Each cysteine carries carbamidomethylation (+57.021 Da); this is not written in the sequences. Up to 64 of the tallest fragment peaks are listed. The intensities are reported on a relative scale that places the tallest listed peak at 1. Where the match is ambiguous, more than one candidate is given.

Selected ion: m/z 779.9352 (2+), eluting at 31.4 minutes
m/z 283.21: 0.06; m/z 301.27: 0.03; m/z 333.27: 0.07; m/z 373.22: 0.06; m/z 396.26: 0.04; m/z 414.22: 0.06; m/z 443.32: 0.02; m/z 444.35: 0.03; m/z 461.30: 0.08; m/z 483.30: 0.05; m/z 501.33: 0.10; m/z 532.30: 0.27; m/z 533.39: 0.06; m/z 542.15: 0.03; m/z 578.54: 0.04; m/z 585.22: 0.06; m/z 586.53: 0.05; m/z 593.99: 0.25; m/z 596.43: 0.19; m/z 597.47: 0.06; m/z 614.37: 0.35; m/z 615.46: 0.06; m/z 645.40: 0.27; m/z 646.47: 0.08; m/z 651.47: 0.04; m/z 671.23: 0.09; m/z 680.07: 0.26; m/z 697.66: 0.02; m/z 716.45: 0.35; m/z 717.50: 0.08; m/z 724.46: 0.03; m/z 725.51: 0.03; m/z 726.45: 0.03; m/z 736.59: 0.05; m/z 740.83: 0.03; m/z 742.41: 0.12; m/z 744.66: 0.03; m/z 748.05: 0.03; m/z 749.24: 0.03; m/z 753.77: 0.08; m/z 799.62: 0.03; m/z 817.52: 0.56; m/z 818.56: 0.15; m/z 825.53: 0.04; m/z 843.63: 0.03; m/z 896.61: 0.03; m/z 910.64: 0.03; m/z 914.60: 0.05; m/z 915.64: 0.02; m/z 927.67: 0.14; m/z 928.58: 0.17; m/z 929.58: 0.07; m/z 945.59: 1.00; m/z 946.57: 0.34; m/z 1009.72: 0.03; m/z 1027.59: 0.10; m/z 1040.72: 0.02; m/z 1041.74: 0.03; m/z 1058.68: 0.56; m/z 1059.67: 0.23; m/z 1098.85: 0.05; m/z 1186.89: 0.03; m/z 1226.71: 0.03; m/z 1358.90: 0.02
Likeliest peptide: SLGDKIQTALAQTGR (confidence 0.99)
Modifications: none
Formula: C65H115N21O23
Theoretical neutral mass: 1557.8475 Da
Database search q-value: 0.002
Precursor neutral mass: 1557.856 Da
Stretches of unproven order: T13-R15
Peak identities:
mz,ion
333.27,y3+
461.30,y4+
532.30,y5+
645.40,y6+
716.45,y7+
817.52,y8+
945.59,y9+
1058.68,y10+
593.99,y11++
651.47,y12++
1358.90,y13+
680.07,y13++
736.59,y14++
373.22,b4+
501.33,b5+
614.37,b6+
742.41,b7+
843.63,b8+
914.60,b9+
1027.59,b10+
1226.71,b12+
443.32,y4-H2O+
444.35,y4-NH3+
928.58,y9-NH3+
1040.72,y10-H2O+
483.30,b5-H2O+
596.43,b6-H2O+
724.46,b7-H2O+
825.53,b8-H2O+
896.61,b9-H2O+
1009.72,b10-H2O+
586.53,a6+
533.39,y5+ iso1
615.46,b6+ iso1
646.47,y6+ iso1
717.50,y7+ iso1
818.56,y8+ iso1
915.64,b9+ iso1
929.58,y9-NH3+ iso1
946.57,y9+ iso1
1059.67,y10+ iso1

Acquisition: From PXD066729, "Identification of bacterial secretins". Sample conditions: organism: Oscillatoria lutea; material: cell envelope. Protease for the digest: trypsin. Measured on LTQ Orbitrap Elite (CID). The fragment scans are low resolution (about ±0.5 m/z).